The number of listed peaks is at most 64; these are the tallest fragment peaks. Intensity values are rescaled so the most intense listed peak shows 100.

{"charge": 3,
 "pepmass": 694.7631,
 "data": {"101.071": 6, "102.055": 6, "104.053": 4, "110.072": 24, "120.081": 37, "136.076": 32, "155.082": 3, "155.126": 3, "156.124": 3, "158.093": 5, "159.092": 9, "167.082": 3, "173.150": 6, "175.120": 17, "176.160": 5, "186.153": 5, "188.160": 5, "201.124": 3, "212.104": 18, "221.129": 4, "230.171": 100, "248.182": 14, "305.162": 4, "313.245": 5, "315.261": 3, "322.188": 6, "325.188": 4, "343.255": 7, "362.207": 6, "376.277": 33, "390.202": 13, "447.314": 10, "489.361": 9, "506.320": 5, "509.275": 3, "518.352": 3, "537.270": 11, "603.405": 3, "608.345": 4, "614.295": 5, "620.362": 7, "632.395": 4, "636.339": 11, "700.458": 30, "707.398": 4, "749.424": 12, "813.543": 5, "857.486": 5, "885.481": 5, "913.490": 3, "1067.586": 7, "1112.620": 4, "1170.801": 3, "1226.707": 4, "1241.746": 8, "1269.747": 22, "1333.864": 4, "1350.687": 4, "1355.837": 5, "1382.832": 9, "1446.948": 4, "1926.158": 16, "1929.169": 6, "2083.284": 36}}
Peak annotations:
376.28,y1+ +K(+229.16)
489.36,y2+ +L
603.41,y3+ +N
700.46,y4+ +P
813.54,y5+ +L
1170.80,y6+ +K(+229.16)
1333.86,y7+ +Y
1446.95,y8+ +L
390.20,b1+ +(+229.16)-C(+57.02)
537.27,b2+ +F
636.34,b3+ +V
749.42,b4+ +L
1269.75,b6+ +YK(+229.16)
1382.83,b7+ +L
362.21,a1+
509.28,a2+
608.35,a3+
1241.75,a6+
325.19,internal LPN
120.08,imm F
136.08,imm Y
230.17,intact tag
Peptide call: (+229.16)-C(+57.02)FVLYK(+229.16)LPNLK(+229.16) - 99%
Formula: C91[13C]12H167N18[15N]3O21S | Cleavages seen: 10 of 10 | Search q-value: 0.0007 | Protein: Leucine-rich melanocyte differentiation-associated protein (LRMDA, Q9H2I8) | Location: 106-116 | Residues the ladder does not order: none

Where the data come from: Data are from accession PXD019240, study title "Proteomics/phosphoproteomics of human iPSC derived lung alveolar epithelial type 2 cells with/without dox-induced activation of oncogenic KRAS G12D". In terms of species, the sample is from Homo sapiens. The sample: strain: iPSC line with NKX2-1 GFP and SFTPC tdTomato reporters; material: iPSC-derived alveolar epithelial type 2 cells; genotype: doxycycline-inducible KRAS G12D in AAVS1; extract: whole proteome; tmt mix: doxycycline vs vehicle. Proteins were proteolysed with trypsin. These spectra were measured on Q Exactive HF-X. These are deconvoluted peaks, so an ion of higher charge, the precursor included, can appear at its 1+ m/z.